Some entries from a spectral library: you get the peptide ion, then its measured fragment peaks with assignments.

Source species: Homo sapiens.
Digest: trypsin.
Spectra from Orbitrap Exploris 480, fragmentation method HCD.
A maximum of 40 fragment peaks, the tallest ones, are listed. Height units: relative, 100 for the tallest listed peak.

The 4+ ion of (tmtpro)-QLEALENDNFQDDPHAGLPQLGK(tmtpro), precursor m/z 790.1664
746.437(100) b4
508.341(76) y2
675.399(74) b3
733.404(73)
434.256(68)
451.320(63) y1
846.537(57) y5
660.425(47)
433.273(47) b1
547.339(43)
230.170(40)
621.425(40) y3
665.415(37)
546.357(35) b2
859.521(28) b5
235.119(27) PH internal
120.081(26) imm(F)
550.388(24)
110.071(24) imm(H)
476.261(22) PHAGL internal
305.214(22) cleaved tag
226.118(20) PQ internal
495.775(18)
406.262(17)
486.769(16)
448.267(15)
988.564(14) b6
903.510(14)
972.532(14)
990.543(14)
519.345(13)
661.391(13)
338.203(13)
851.515(13)
618.378(13)
952.563(12)
764.483(12)
244.093(12) EN internal
1218.651(12)
243.134(12) LE internal
Estimated confidence: confident

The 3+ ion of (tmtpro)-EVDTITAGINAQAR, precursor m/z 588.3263
607.337(100)
648.353(98) b3
749.401(96) b4
729.401(72) y7
901.485(51) y9
559.295(43) y5
434.257(42) b1
506.290(42)
731.390(41) b4-H2O
800.438(39) y8
175.119(39) y1
230.170(37)
752.390(37)
451.320(34)
720.422(33)
305.215(30) cleaved tag
533.326(29) b2
120.081(26)
145.097(19) TA-CO internal
579.342(18)
110.071(18)
392.247(17)
548.373(16)
363.199(16)
229.093(16)
418.299(15)
552.367(15)
445.252(14) y4
473.243(14)
692.427(14)
862.485(14) b5
672.379(14) y6
1063.535(14)
158.092(13) y1-NH3
344.120(13)
563.312(12)
1451.895(12)
173.092(12) TA internal
337.712(11)
212.067(11)
Estimated confidence: confident

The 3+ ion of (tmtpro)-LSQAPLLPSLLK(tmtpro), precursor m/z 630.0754
451.320(100) y1
704.426(85) b4
564.404(64) y2
833.432(57)
255.098(53)
418.299(50) b1
633.390(38) b3
110.071(30)
804.454(29)
230.170(26)
183.149(25) PL-CO internal
861.573(24) y5
719.389(24)
280.166(24) LPS-H2O internal
305.214(23) cleaved tag
914.561(22) b6
368.182(22)
120.081(22)
677.488(20) y3
211.144(18) PL internal
764.521(17) y4
136.076(17)
198.076(17)
185.092(16) PS internal
352.717(15)
308.193(14)
167.081(14) PS-H2O internal
604.362(14)
298.176(13) LPS internal
506.291(12)
340.187(12)
679.433(11)
475.319(10)
157.097(10) PS-CO internal
390.304(10) a1
505.331(10) b2
646.409(9)
619.374(9)
323.226(9)
388.288(9)
Estimated confidence: confident